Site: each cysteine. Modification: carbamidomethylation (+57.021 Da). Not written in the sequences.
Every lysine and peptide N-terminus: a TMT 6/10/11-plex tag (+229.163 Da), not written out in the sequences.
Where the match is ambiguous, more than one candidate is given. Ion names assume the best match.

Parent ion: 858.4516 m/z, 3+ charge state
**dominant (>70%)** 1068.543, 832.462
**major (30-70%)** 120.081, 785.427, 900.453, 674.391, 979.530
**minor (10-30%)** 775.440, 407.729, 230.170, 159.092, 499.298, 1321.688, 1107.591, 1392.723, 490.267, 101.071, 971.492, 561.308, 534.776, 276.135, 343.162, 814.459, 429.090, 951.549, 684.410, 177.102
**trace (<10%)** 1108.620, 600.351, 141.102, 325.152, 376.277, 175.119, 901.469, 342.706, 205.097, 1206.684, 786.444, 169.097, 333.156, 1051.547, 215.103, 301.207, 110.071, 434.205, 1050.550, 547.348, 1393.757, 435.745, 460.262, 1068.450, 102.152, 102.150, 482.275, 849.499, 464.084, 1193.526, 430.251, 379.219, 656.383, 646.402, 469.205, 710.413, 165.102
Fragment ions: 175.119 [y1], 499.298 [y4], 600.351 [y5], 785.427 [y7], 900.453 [y8], 971.492 [y9], 1068.543 [y10], 534.776 [y10^2+], 460.262 [b2], 561.308 [b3], 674.391 [b4], 775.440 [b5], 832.462 [b6], 979.530 [b7], 1107.591 [b8], 1321.688 [b10], 1392.723 [b11], 482.275 [y4-NH3], 656.383 [b4-H2O], 814.459 [b6-H2O], 646.402 [a4], 141.102 [internal-PA-CO], 169.097 [internal-PA], 177.102 [internal-GF-CO], 205.097 [internal-GF], 215.103 [internal-VD], 276.135 [internal-FQ], 333.156 [internal-GFQ], 343.162 [internal-QVD], 434.205 [internal-TGFQ], 469.205 [internal-PAN[+0.9840]GQ], 101.071 [immonium Q], 120.081 [immonium F], 230.170 [cleaved tag]
Sequence: TETITGFQVDAIPAN[+0.9840]GQTPVQR (99%)
Modifications: deamidation on N15 | Molecular formula: C109[13C]4H182N29[15N]O38 | Calculated monoisotopic mass: 2572.3336 Da | Precursor error: -0.2 ppm | Bonds covered: 16 of 21 | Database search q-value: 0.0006 | Observed mass: 2572.333 Da | Order not shown by the fragments: T1-E2, V9-D10, G16-Q17, P19-Q21

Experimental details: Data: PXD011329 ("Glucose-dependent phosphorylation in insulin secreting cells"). The biological source of the sample is Rattus norvegicus. Experimental condition: strain: INS-1E; material: cell lysate; medium: Krebs-Ringer bicarbonate HEPES buffer; multiplexed conditions: high glucose 16.7 mM and low glucose 2.5 mM at 5, 30 and 60 min. Digestion of the proteins employed trypsin. Mass spectrometer: LTQ Orbitrap Elite.